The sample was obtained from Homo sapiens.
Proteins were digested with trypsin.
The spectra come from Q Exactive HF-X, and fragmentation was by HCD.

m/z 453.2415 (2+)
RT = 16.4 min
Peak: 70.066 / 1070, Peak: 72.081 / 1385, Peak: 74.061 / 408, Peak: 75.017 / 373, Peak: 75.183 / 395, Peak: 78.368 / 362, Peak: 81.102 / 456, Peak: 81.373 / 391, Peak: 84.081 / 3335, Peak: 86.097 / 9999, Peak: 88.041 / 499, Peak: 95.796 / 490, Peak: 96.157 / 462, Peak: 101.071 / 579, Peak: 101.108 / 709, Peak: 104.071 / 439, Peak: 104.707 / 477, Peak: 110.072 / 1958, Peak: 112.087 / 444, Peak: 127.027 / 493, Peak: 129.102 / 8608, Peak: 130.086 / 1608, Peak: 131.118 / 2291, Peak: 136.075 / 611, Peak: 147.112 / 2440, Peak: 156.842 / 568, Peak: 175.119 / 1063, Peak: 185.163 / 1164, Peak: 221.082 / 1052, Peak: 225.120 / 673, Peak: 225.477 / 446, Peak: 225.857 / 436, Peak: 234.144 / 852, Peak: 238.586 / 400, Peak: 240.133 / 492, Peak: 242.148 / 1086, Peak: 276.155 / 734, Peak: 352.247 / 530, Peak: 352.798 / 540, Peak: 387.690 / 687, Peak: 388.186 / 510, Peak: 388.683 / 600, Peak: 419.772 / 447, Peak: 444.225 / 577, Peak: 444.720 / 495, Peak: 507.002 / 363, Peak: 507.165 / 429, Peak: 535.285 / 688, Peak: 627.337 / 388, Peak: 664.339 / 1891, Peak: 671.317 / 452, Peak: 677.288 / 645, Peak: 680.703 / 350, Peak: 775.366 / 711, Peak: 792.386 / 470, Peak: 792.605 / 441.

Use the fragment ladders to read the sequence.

With a charge of 2+, the precursor at m/z 453.2415 amounts to 904.468 Da as a neutral molecule.

y series read C-terminus first; origin at water plus a proton (19.018):
y1 147.112: +128.094 = K
y2 276.155: +129.043 = E
y4 535.285: +259.130 = a gap that could be C + R, or K + M
y5 664.339: +129.054 = E
y6 792.386: +128.047 = Q
Step from the final y ion to the whole peptide (MH+): 113.09 = L/I

These steps get as far as LQE[gap 259.130]EK, leaving the gaps open. Each L may be isoleucine.

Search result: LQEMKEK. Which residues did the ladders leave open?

259.130: MK, 259.135 by calculation
Calculated mass 904.469 Da; observed 904.468 Da.

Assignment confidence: fairly high, 95%
Assignments: 84.08 = Imm-K-NH3, 86.10 = Imm-L/I, 101.07 = Imm-Q, 101.11 = Imm-K, 129.10 = y1-H2O, 130.09 = y1-NH3, 147.11 = y1, 225.12 = b2-NH3, 242.15 = b2, 276.16 = y2, 387.69 = y6-H2O++, 388.19 = y6-NH3++, 444.72 = precursor-NH3++, 535.29 = y4, 664.34 = y5, 775.37 = y6-NH3, 792.39 = y6